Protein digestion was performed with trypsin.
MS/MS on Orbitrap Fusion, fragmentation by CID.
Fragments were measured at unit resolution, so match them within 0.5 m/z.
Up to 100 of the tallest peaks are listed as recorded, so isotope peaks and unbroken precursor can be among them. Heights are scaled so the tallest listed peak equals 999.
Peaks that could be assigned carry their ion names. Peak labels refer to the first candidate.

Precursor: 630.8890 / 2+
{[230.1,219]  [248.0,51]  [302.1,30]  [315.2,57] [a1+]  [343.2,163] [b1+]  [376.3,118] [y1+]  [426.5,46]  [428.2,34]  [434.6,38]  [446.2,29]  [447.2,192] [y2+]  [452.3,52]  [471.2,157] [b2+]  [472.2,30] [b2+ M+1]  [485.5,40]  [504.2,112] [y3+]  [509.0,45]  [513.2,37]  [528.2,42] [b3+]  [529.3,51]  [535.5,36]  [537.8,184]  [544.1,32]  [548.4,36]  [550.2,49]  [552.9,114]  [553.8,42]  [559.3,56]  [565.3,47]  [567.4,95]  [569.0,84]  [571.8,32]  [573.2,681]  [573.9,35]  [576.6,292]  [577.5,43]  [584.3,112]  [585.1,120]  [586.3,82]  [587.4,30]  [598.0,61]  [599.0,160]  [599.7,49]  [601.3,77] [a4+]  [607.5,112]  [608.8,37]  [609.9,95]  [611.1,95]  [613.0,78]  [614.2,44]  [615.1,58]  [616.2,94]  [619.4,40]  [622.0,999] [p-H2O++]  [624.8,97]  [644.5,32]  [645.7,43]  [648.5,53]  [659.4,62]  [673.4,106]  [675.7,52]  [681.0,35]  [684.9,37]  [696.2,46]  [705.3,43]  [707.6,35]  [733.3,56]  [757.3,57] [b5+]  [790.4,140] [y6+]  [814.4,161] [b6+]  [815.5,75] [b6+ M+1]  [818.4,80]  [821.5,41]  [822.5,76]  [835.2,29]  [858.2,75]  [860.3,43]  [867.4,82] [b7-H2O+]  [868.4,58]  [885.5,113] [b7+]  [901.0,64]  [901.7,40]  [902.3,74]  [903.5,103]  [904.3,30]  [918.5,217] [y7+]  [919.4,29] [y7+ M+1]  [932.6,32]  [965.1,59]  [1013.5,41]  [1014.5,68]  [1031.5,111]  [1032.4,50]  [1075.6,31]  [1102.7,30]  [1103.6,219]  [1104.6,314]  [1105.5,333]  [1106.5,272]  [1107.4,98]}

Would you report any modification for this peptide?
Yes, it carries a TMT 6/10/11-plex tag on the N-terminus and a TMT 6/10/11-plex tag on K8.

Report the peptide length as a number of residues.
The peptide is 8 residues long.

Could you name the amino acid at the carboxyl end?
Lysine, symbol K.

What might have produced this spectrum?
(tmt)-LQGTQGAK(tmt) (confident)

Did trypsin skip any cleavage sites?
It has none.

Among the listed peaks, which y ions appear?
y1, y2, y3, y6 and y7.